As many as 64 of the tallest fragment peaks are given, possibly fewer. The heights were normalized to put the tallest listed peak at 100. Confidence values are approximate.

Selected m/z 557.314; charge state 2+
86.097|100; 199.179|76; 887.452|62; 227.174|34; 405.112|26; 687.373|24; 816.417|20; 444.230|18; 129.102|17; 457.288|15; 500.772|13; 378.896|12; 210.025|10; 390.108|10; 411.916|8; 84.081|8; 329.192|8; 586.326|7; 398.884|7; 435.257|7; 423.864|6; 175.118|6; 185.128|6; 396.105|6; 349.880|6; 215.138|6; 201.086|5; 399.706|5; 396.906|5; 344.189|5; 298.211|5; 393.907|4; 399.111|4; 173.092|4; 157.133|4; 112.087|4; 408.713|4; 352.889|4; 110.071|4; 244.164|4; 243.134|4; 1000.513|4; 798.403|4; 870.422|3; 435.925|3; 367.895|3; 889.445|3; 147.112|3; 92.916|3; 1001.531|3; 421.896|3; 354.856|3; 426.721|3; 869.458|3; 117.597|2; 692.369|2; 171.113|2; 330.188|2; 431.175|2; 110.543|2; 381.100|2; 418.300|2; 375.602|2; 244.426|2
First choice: LLAETEKGPR
Conf.: 99%
Mods: none
Calculated mass: 1112.6190 Da
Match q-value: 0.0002
Taxon: Nitrospira moscoviensis
Explained peaks: 84.081 imm K-NH3, 86.097 imm L/I, 112.087 imm R-NH3, 157.133 internal LA-CO, 173.092 internal AE-CO, 175.118 y1, 185.128 internal LA, 199.179 a2, 201.086 internal AE, 227.174 b2, 298.211 b3, 329.192 y3, 344.189 y6^2, 399.706 y7-H2O^2, 408.713 y7^2, 431.175 internal AETE, 444.230 y8^2, 457.288 y4, 500.772 y9^2, 586.326 y5, 687.373 y6, 798.403 y7-H2O, 816.417 y7, 870.422 y8-NH3, 887.452 y8

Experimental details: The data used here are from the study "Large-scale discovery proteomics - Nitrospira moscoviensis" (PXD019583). The sample was taken from Nitrospira moscoviensis. Conditions of this sample: run type: fraction series; strain: M-1; genome: NZ_CP011801.1; material: cells; medium: NOB mineral salts medium with nitrite; setting: membrane bioreactor, steady state; extract: soluble protein fraction, high pH reversed-phase fractionated; fraction: high pH fraction 2. Proteolysis was carried out with trypsin. MS used: Q Exactive.